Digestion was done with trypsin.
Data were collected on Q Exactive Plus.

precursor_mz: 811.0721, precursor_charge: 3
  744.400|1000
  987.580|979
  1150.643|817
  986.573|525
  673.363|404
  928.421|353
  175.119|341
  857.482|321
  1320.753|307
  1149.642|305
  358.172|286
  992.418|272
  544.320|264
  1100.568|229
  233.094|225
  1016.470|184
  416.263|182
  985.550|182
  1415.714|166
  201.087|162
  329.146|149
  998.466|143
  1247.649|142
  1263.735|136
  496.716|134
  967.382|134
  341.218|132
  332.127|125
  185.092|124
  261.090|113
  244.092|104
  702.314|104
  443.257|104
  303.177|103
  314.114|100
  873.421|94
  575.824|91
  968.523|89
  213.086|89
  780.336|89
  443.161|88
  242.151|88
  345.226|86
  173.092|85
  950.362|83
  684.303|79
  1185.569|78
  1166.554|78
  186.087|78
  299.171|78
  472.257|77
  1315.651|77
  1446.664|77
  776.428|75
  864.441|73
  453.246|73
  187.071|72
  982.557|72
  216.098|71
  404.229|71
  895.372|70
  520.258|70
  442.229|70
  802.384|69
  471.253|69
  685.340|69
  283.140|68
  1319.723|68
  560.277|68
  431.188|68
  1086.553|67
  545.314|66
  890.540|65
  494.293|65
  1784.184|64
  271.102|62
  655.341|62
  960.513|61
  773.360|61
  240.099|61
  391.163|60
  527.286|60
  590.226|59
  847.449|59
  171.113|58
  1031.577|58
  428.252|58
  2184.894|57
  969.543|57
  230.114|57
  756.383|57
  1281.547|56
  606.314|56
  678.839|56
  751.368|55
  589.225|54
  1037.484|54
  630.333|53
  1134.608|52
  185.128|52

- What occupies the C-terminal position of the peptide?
  Arginine, written R.

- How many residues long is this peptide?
  The peptide has 21 residues.

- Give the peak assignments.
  {"175.12": "y1 +R", "303.18": "y2 +Q", "416.26": "y3 +L", "544.32": "y4 +Q", "673.36": "y5 +E", "744.40": "y6 +A", "857.48": "y7 +L", "985.55": "y8 +Q", "1100.57": "y9 +N(deam)", "1247.65": "y10 +F", "1415.71": "y12 +PA", "261.09": "b2 +EM", "332.13": "b3 +A", "589.23": "b5 +EQ", "702.31": "b6 +I", "1016.47": "b9 +AKD", "1446.66": "b13", "968.52": "y8-17", "314.11": "b3-18", "443.16": "b4-18", "684.30": "b6-18", "998.47": "b9-18", "1166.55": "b11-18", "233.09": "a2", "329.15": "int. AEQ", "391.16": "int. FN(deam)Q", "428.25": "int. IAKD", "442.23": "int. AEQI"}

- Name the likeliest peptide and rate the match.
  EMAEQIAKDPAFN(deam)QLAEQLQR, probability 99%

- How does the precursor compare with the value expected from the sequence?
  From the calculated m/z, 811.0689, an error of +3.9 ppm follows.

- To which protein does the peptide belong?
  Ankyrin repeat domain-containing protein 2A (AKR2A, Q9SAR5), residues 63 to 83 (shared; other genes: 2).

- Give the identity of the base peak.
  The identity of the m/z 744.400 peak is y6: the last 6 residues (AEQLQR), charge 1+.